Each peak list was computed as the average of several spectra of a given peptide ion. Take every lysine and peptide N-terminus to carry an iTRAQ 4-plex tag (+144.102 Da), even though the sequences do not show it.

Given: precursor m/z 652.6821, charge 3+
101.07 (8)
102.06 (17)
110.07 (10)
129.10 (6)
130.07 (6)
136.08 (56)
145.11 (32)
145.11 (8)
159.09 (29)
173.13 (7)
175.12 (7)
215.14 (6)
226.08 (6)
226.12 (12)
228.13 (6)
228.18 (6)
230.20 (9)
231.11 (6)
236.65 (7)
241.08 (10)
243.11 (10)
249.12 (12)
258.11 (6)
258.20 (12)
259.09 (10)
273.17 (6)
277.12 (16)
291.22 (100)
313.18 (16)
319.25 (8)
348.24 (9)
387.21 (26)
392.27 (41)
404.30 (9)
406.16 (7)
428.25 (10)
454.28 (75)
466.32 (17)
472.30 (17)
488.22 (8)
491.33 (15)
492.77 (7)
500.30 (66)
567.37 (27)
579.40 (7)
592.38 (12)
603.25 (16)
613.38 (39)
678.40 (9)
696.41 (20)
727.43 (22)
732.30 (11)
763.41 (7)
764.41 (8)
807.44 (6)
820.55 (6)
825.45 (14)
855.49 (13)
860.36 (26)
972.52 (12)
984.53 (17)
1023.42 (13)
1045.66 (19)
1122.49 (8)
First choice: QNILNQEFEELYK
Confidence in the match: very strong, 99%
Mods: only the fixed ones | Elemental formula: C83[13C]6H138N20[15N]2O27 | Explained intensity: 62% | Bonds covered: 12 of 12 | Residues whose order the peaks leave open: none
Annotated peaks:
101.07 (8) [Q immonium]
102.06 (17) [E immonium]
110.07 (10) [unknown]
129.10 (6) [unknown]
130.07 (6) [unknown]
136.08 (56) [Y immonium]
145.11 (32) [whole tag]
145.11 (8) [unknown]
159.09 (29) [unknown]
173.13 (7) [unknown]
175.12 (7) [unknown]
215.14 (6) [unknown]
226.08 (6) [unknown]
226.12 (12) [unknown]
228.13 (6) [internal-NI]
228.18 (6) [unknown]
230.20 (9) [unknown]
231.11 (6) [unknown]
236.65 (7) [unknown]
241.08 (10) [internal-EE-H2O]
243.11 (10) [internal-NQ]
249.12 (12) [internal-EF-CO]
258.11 (6) [internal-QE]
258.20 (12) [unknown]
259.09 (10) [internal-EE]
273.17 (6) [b(1)]
277.12 (16) [internal-EF]
291.22 (100) [y(1)]
313.18 (16) [unknown]
319.25 (8) [unknown]
348.24 (9) [unknown]
387.21 (26) [b(2)]
392.27 (41) [unknown]
404.30 (9) [unknown]
406.16 (7) [internal-EFE]
428.25 (10) [unknown]
454.28 (75) [y(2)]
466.32 (17) [unknown]
472.30 (17) [a(3)]
488.22 (8) [unknown]
491.33 (15) [unknown]
492.77 (7) [unknown]
500.30 (66) [b(3)]
567.37 (27) [y(3)]
579.40 (7) [unknown]
592.38 (12) [unknown]
603.25 (16) [unknown]
613.38 (39) [b(4)]
678.40 (9) [y(4)-H2O]
696.41 (20) [y(4)]
727.43 (22) [b(5)]
732.30 (11) [unknown]
763.41 (7) [unknown]
764.41 (8) [unknown]
807.44 (6) [y(5)-H2O]
820.55 (6) [unknown]
825.45 (14) [y(5)]
855.49 (13) [b(6)]
860.36 (26) [unknown]
972.52 (12) [y(6)]
984.53 (17) [b(7)]
1023.42 (13) [unknown]
1045.66 (19) [unknown]
1122.49 (8) [unknown]

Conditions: Source organism: Plasmodium falciparum. Dissociation method: HCD.